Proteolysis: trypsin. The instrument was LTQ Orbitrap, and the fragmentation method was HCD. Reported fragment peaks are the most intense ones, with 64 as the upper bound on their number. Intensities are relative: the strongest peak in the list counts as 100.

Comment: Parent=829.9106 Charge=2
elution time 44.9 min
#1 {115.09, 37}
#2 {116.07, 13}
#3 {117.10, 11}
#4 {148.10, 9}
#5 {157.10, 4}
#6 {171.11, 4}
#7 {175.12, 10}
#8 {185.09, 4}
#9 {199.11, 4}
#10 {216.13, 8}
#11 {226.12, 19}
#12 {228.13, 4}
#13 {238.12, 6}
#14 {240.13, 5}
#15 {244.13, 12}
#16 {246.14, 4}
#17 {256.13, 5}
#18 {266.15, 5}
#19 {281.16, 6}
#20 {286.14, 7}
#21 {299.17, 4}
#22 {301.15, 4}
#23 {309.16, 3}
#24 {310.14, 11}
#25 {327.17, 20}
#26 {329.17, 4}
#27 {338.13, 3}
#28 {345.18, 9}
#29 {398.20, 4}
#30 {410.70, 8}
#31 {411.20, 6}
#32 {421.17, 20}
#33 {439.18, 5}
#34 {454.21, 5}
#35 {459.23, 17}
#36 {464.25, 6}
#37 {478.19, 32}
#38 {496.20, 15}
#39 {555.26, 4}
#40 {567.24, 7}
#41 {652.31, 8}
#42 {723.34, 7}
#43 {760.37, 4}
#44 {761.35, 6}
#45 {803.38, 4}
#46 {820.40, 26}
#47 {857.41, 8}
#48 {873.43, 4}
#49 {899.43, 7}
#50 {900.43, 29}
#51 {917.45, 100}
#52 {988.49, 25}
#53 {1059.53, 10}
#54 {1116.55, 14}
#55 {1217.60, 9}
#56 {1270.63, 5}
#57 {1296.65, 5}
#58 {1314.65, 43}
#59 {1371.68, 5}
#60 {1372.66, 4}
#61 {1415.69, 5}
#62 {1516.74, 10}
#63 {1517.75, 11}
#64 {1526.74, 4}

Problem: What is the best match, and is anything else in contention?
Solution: [+28.0313]-NTTPTGAAPPAGMTSTR
P(correct): 90%

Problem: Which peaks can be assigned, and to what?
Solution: 917.45 = y9, 1314.65 = y14, 115.09 = a1, 900.43 = y9-NH3, 820.40 = y8, 988.49 = y10, 327.17 = b3-H2O, 226.12 = b2-H2O, 459.23 = y9^2, 1116.55 = y12, 244.13 = b2, 1517.75 = y16 M+1, 175.12 = y1, 1059.53 = y11, 1516.74 = y16, 345.18 = b3, 1217.60 = y13, 652.31 = y6, 216.13 = a2, 410.70 = y8^2, 899.43 = y9-H2O, 723.34 = y7, 238.12 = internal PTG-H2O, 464.25 = y4, 240.13 = internal AAP, 454.21 = internal PPAGM, 256.13 = internal PTG, 266.15 = internal APP, 1415.69 = y15, 398.20 = internal PTGAA, 199.11 = internal TP, 171.11 = internal TP-CO, 803.38 = y8-NH3, 301.15 = internal TGAA, 555.26 = internal PPAGMT

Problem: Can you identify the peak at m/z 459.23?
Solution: The peak at m/z 459.23 is the ion y9^2, which here means the last 9 residues (PPAGMTSTR), charge 2+.

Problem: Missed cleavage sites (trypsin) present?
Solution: No site was missed.

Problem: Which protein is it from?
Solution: Microtubule-associated protein 4 (Map4, P27546), residues 845 to 861.